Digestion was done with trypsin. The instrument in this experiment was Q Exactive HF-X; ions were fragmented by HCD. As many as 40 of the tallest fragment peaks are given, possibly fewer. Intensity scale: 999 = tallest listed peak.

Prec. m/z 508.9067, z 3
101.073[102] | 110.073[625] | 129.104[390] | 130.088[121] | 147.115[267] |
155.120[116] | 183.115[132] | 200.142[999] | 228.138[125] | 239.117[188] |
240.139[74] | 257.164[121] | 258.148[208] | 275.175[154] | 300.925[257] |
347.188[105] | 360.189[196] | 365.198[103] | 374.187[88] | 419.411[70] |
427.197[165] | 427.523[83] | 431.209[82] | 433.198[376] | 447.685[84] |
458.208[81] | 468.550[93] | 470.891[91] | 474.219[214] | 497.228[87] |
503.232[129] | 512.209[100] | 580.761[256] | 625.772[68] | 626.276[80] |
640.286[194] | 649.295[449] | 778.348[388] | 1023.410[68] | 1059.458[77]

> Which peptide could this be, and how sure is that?
NIHTSGHGGMEEQK
Confidence in the match: firm, 99%

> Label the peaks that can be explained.
y1 147.115, y2 275.175, y7 778.348, y8++ 458.208, y10 1059.458, y11++ 580.761, y12++ 649.295, y12+++ 433.198, y13+++ 470.891, b2 228.138, b3 365.198, b7++ 374.187, b9++ 431.209, b12++ 625.772, y1-H2O 129.104, y1-NH3 130.088, y2-H2O 257.164, y2-NH3 258.148, y12-H2O++ 640.286, b3-H2O 347.188, a2 200.142, p-NH3+++ 503.232, internal-HT 239.117, Q immonium 101.073, H immonium 110.073, b12++ isotope 626.276